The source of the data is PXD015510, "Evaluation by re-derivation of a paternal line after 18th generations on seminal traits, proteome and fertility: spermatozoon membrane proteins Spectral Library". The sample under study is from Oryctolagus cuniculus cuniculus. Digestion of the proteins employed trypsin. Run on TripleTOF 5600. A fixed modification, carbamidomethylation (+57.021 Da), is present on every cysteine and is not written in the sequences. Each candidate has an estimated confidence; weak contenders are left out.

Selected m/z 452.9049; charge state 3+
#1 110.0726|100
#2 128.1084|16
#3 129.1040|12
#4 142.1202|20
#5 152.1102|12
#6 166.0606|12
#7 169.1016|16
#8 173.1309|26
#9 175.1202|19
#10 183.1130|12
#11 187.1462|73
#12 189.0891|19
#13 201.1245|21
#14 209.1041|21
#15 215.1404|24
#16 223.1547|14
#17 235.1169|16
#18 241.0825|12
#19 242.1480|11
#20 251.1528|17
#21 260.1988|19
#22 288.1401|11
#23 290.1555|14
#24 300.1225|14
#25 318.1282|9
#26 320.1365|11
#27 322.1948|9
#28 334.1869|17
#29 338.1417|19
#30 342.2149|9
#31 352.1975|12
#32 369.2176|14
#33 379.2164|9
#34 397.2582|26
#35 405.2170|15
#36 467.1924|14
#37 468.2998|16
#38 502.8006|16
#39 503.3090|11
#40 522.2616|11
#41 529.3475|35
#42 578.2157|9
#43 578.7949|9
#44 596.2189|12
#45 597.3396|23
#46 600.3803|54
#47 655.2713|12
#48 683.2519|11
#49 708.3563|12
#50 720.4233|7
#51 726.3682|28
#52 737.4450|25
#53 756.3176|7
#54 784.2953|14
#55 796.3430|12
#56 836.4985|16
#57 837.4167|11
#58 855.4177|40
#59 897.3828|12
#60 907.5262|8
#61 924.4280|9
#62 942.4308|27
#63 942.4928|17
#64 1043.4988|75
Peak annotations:
260.1988: y(2)
397.2582: y(3)
468.2998: y(4)
597.3396: y(5)
726.3682: y(6)
855.4177: y(7)
1043.4988: y(9)
522.2616: y(9) 2+
578.7949: y(10) 2+
201.1245: b(2)
129.1040: y(1)-H2O
708.3563: y(6)-H2O
837.4167: y(7)-H2O
924.4280: y(8)-H2O
183.1130: b(2)-H2O
942.4308: b(9)-H2O
173.1309: a(2)
467.1924: internal-EEAH
110.0726: imm(H)
Possible sequences:
- VTLTSEEEAHLK | confident, 99%
Chemical formula: C58H97N15O22; Share of listed intensity explained: 40%; Cleavages seen: 8 of 11; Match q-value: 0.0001; Precursor neutral mass: 1355.693 Da; Order not fixed by the main ion series: V1-T2, T4-S5, L11-K12